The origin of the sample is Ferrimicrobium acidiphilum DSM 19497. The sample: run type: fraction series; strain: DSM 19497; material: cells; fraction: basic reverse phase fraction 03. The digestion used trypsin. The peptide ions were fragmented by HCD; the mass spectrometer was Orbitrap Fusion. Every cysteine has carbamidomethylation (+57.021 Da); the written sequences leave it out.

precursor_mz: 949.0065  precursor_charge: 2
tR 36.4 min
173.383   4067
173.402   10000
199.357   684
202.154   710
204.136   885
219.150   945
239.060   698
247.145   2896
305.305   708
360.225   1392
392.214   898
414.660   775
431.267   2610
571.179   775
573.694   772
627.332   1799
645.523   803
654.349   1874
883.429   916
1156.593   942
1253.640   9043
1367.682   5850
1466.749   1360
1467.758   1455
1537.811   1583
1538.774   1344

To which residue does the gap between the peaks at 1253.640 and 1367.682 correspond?
The observed gap, 114.042, agrees with the residue mass of asparagine (N), 114.043.

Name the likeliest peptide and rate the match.
VFIAVNPSTNTVYVTSGK [99%]

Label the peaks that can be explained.
| m/z | ion |
|---|---|
| 204.136 | y_2 |
| 219.150 | a_2 |
| 247.145 | b_2 |
| 360.225 | b_3 |
| 392.214 | y_4 |
| 431.267 | b_4 |
| 627.332 | y_12++ |
| 654.349 | y_6 |
| 1156.593 | y_11 |
| 1253.640 | y_12 |
| 1367.682 | y_13 |
| 1466.749 | y_14 |
| 1467.758 | y_14 isotope |
| 1537.811 | y_15 |